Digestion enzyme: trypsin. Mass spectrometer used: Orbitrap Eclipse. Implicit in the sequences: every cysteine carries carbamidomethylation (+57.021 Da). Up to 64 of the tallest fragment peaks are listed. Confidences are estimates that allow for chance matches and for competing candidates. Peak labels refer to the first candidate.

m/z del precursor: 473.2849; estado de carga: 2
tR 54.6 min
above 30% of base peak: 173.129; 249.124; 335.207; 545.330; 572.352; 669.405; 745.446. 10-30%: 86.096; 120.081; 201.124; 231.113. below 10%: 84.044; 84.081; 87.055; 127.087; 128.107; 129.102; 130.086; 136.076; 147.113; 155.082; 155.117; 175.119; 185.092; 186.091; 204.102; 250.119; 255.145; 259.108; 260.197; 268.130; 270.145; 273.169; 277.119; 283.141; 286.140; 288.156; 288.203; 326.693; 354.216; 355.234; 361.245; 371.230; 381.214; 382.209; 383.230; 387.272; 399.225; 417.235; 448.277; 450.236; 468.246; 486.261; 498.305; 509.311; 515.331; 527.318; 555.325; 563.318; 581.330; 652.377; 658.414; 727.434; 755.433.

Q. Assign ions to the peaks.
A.
| m/z | ion |
|---|---|
| 147.113 | y_1 +K |
| 260.197 | y_2 +I |
| 361.245 | y_3 +T |
| 448.277 | y_4 +S |
| 545.330 | y_5 +P |
| 273.169 | y_5^2+ |
| 658.414 | y_6 +L |
| 745.446 | y_7 +S |
| 201.124 | b_2 +SL |
| 288.156 | b_3 +S |
| 129.102 | y_1-H2O |
| 130.086 | y_1-NH3 |
| 527.318 | y_5-H2O |
| 727.434 | y_7-H2O |
| 270.145 | b_3-H2O |
| 383.230 | b_4-H2O |
| 173.129 | a_2 |
| 185.092 | internal PS |
| 268.130 | internal PST-H2O |
| 286.140 | internal PST |
| 399.225 | internal LPST |
| 84.081 | K-NH3 immonium |
| 86.096 | L/I immonium |

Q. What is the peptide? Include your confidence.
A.
1. SLSLPSTIK (confidence 99%)
Likely interfering peptide: EFPGQVLR, charge 2, m/z 473.26; its peaks: y_1 175.119, b_2 277.119, y_2 288.203, y_3 387.272, y_4 515.331, y_5 572.352, y_6 669.405